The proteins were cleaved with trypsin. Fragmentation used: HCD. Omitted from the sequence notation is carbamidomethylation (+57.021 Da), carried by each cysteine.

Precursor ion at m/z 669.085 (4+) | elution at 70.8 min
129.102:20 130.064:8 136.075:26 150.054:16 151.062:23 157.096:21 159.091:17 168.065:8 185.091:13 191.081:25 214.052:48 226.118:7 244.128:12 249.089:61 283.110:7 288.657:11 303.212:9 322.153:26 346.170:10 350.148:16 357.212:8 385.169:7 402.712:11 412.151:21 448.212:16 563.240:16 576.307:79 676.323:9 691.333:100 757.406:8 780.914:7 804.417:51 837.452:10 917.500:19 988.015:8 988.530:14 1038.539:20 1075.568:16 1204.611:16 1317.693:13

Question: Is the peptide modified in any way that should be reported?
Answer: Yes, namely oxidation on M2.

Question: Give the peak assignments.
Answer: 303.212 = y(2) +RK; 576.307 = y(5) +GSE; 288.657 = y(5) 2+; 691.333 = y(6) +D; 346.170 = y(6) 2+; 804.417 = y(7) +L; 402.712 = y(7) 2+; 917.500 = y(8) +L; 988.530 = y(9) +A; 1075.568 = y(10) +S; 1204.611 = y(11) +E; 1317.693 = y(12) +I; 780.914 = y(14) 2+ +DK; 837.452 = y(15) 2+ +L; 988.015 = y(18) 2+ +DSV; 1038.539 = y(19) 2+ +T; 249.089 = b(2) +TM(+15.99); 412.151 = b(3) +Y; 129.102 = y(1)-H2O; 185.091 = b(2)-CH4SO; 244.128 = int. DK; 322.153 = int. YW-CO; 350.148 = int. YW; 357.212 = int. LDK; 136.075 = Y immonium; 159.091 = W immonium

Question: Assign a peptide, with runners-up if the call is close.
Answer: TM(+15.99)YWTDSVLDKIESALLDGSERK (99%)

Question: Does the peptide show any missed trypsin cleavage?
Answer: 2 missed: after K11 and R22.